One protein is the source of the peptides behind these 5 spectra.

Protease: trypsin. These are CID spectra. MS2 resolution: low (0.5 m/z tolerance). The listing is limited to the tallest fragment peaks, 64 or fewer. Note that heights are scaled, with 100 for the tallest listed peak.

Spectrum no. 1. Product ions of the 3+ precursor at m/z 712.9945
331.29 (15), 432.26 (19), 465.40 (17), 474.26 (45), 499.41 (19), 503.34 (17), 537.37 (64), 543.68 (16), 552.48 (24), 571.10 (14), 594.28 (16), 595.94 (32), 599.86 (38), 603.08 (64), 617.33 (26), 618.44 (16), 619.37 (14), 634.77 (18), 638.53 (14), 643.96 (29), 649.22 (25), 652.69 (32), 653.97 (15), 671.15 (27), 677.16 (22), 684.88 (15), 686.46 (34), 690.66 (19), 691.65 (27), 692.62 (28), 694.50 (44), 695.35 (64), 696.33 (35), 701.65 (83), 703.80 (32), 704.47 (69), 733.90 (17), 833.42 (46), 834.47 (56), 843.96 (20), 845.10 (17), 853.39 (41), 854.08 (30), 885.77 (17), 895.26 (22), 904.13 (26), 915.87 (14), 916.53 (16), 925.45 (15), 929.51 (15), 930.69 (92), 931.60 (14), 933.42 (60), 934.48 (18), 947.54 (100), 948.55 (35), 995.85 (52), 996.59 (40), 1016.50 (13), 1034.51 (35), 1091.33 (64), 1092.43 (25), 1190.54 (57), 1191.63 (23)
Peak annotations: 331.29 = y(3), 432.26 = y(4), 503.34 = y(5), 617.33 = y(6), 704.47 = y(7), 833.42 = y(8), 947.54 = y(9), 474.26 = y(9)^2+, 552.48 = y(11)^2+, 603.08 = y(12)^2+, 733.90 = y(14)^2+, 671.15 = b(5), 834.47 = b(6), 933.42 = b(7), 1034.51 = b(8), 1190.54 = b(10), 595.94 = b(10)^2+, 853.39 = b(15)^2+, 904.13 = b(16)^2+, 995.85 = b(18)^2+, 465.40 = y(9)-H2O^2+, 1016.50 = b(8)-H2O, 537.37 = b(9)-H2O^2+, 652.69 = y(13)^2+ or b(11)^2+, 934.48 = b(7) isotope, 948.55 = y(9) isotope, 1191.63 = b(10) isotope
Shortlist:
1. YDNDYYVTGVNESNATALK (confidence 0.99)

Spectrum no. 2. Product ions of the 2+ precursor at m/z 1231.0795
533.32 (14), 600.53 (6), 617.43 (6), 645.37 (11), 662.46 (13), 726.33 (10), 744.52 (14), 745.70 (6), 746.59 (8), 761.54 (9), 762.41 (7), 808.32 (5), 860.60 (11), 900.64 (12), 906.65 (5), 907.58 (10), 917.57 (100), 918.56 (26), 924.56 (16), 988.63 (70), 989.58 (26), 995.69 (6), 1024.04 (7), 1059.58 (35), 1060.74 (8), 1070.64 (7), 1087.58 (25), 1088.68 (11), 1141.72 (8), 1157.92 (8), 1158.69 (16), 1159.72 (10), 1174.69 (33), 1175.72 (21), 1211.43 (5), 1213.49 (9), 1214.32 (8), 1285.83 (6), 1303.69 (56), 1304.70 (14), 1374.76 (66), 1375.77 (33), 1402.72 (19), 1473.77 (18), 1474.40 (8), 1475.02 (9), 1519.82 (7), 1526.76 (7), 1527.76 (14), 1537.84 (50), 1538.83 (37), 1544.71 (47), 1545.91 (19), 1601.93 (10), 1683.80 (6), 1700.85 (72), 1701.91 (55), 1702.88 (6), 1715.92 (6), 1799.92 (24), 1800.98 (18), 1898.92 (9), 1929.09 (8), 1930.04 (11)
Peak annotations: 533.32 = y(5), 746.59 = y(7), 860.60 = y(8), 917.57 = y(9), 988.63 = y(10), 1059.58 = y(11), 1174.69 = y(12), 1303.69 = y(13), 1374.76 = y(14), 1537.84 = y(15), 1700.85 = y(16), 1799.92 = y(17), 900.64 = y(17)^2+, 1898.92 = y(18), 662.46 = b(6), 761.54 = b(7), 924.56 = b(8), 1087.58 = b(9), 1158.69 = b(10), 1402.72 = b(12), 1473.77 = b(13), 1544.71 = b(14), 1601.93 = b(15), 1715.92 = b(16), 1929.09 = b(18), 1285.83 = y(13)-H2O, 1519.82 = y(15)-H2O, 1683.80 = y(16)-NH3, 645.37 = b(6)-NH3, 744.52 = b(7)-NH3, 906.65 = b(8)-H2O, 907.58 = b(8)-NH3, 1070.64 = b(9)-NH3, 1141.72 = b(10)-NH3, 1526.76 = b(14)-H2O, 1527.76 = b(14)-NH3, 745.70 = b(7)-NH3 isotope, 918.56 = y(9) isotope, 989.58 = y(10) isotope, 1060.74 = y(11) isotope, 1088.68 = b(9) isotope, 1159.72 = b(10) isotope, 1175.72 = y(12) isotope, 1304.70 = y(13) isotope, 1375.77 = y(14) isotope, 1538.83 = y(15) isotope, 1545.91 = b(14) isotope, 1701.91 = y(16) isotope, 1800.98 = y(17) isotope, 1930.04 = b(18) isotope
Shortlist:
1. YNADVVVYYAEDAAGNNVTDAVK (confidence 0.99)

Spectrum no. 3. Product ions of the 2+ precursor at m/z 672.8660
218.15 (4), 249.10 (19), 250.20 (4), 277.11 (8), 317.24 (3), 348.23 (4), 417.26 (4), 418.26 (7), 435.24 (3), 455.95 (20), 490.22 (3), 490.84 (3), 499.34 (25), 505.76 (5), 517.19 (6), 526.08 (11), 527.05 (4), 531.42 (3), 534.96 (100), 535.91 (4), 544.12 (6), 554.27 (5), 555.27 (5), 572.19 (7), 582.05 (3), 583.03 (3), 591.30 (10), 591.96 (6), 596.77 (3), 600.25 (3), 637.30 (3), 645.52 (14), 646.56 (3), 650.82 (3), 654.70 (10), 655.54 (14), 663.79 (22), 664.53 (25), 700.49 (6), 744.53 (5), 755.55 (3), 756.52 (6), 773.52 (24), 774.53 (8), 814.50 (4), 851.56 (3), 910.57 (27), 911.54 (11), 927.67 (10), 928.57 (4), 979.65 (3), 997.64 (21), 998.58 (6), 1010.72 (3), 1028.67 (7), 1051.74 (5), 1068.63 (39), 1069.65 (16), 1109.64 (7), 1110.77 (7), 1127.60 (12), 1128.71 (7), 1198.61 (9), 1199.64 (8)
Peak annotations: 218.15 = y(2), 317.24 = y(3), 418.26 = y(4), 531.42 = y(5), 645.52 = y(6), 773.52 = y(7), 910.57 = y(8), 455.95 = y(8)^2+, 997.64 = y(9), 499.34 = y(9)^2+, 1068.63 = y(10), 534.96 = y(10)^2+, 277.11 = b(2), 348.23 = b(3), 435.24 = b(4), 572.19 = b(5), 700.49 = b(6), 814.50 = b(7), 927.67 = b(8), 1028.67 = b(9), 1127.60 = b(10), 1198.61 = b(11), 755.55 = y(7)-H2O, 756.52 = y(7)-NH3, 979.65 = y(9)-H2O, 526.08 = y(10)-H2O^2+, 417.26 = b(4)-H2O, 554.27 = b(5)-H2O, 1109.64 = b(10)-H2O, 249.10 = a(2), 663.79 = p-H2O^2+, 646.56 = y(6) isotope, 774.53 = y(7) isotope, 911.54 = y(8) isotope, 928.57 = b(8) isotope, 998.58 = y(9) isotope, 1069.65 = y(10) isotope, 1128.71 = b(10) isotope, 1199.64 = b(11) isotope
Shortlist:
1. YIASHQNLTVAK (confidence 0.99)

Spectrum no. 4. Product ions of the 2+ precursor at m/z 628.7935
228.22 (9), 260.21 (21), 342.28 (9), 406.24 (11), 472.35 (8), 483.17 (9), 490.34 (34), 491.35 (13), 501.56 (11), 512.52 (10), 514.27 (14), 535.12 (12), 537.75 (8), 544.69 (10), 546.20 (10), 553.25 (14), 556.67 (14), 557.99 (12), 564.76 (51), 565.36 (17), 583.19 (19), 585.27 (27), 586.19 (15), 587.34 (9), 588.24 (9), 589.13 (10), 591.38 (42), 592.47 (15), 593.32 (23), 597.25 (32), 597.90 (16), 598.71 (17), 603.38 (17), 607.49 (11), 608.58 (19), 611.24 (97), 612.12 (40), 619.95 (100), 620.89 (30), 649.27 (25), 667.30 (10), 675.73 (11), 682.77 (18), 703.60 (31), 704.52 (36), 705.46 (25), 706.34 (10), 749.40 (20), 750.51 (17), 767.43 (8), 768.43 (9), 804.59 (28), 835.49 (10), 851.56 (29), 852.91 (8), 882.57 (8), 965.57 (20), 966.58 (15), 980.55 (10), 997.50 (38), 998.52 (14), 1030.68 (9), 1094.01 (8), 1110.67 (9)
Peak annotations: 260.21 = y(2), 490.34 = y(4), 591.38 = y(5), 704.52 = y(6), 851.56 = y(7), 965.57 = y(8), 564.76 = y(9)^2+, 406.24 = b(4), 553.25 = b(5), 767.43 = b(7), 882.57 = b(8), 997.50 = b(9), 472.35 = y(4)-H2O, 749.40 = b(7)-H2O, 980.55 = b(9)-NH3, 1110.67 = b(10) or y(9)-H2O, 619.95 = p-H2O^2+, 491.35 = y(4) isotope, 592.47 = y(5) isotope, 966.58 = y(8) isotope, 998.52 = b(9) isotope
Shortlist:
1. AGYNM[Oxidation]LTDDIK (confidence 0.99)

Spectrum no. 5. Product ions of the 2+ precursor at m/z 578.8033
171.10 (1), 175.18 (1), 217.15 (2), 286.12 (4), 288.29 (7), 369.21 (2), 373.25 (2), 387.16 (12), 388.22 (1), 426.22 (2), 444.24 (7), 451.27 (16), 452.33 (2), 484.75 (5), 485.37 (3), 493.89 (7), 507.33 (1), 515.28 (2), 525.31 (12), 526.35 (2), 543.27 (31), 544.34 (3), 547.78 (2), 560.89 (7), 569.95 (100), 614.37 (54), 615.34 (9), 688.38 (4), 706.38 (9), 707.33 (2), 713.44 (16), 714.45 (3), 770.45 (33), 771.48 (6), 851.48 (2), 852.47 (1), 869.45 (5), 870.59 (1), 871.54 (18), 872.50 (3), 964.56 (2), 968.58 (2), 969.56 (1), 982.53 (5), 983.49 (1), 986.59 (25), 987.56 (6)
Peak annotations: 175.18 = y(1), 288.29 = y(2), 451.27 = y(3), 614.37 = y(4), 713.44 = y(5), 770.45 = y(6), 871.54 = y(7), 986.59 = y(8), 493.89 = y(8)^2+, 286.12 = b(3), 387.16 = b(4), 444.24 = b(5), 543.27 = b(6), 706.38 = b(7), 869.45 = b(8), 982.53 = b(9), 484.75 = y(8)-H2O^2+, 369.21 = b(4)-H2O, 426.22 = b(5)-H2O, 525.31 = b(6)-H2O, 688.38 = b(7)-H2O, 851.48 = b(8)-H2O, 964.56 = b(9)-H2O, 569.95 = p-H2O^2+, 388.22 = b(4) isotope, 452.33 = y(3) isotope, 526.35 = b(6)-H2O isotope, 544.34 = b(6) isotope, 615.34 = y(4) isotope, 707.33 = b(7) isotope, 714.45 = y(5) isotope, 771.48 = y(6) isotope, 852.47 = b(8)-H2O isotope, 870.59 = b(8) isotope, 872.50 = y(7) isotope, 983.49 = b(9) isotope, 987.56 = y(8) isotope
Shortlist:
1. GLDTGVYYLR (confidence 0.99)

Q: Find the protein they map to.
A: LPXTG-motif cell wall anchor domain-containing protein/fimbrial isopeptide formation D2 domain-containing protein (SAMN02745229_01516, A0A1M5YIL5, Butyrivibrio fibrisolvens).

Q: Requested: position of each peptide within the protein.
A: YDNDYYVTGVNESNATALK (99-117), YIASHQNLTVAK (127-138), YNADVVVYYAEDAAGNNVTDAVK (249-271), GLDTGVYYLR (410-419), AGYNMLTDDIK (425-435).

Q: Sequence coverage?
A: They cover 14% of the protein, 75 of its 520 residues.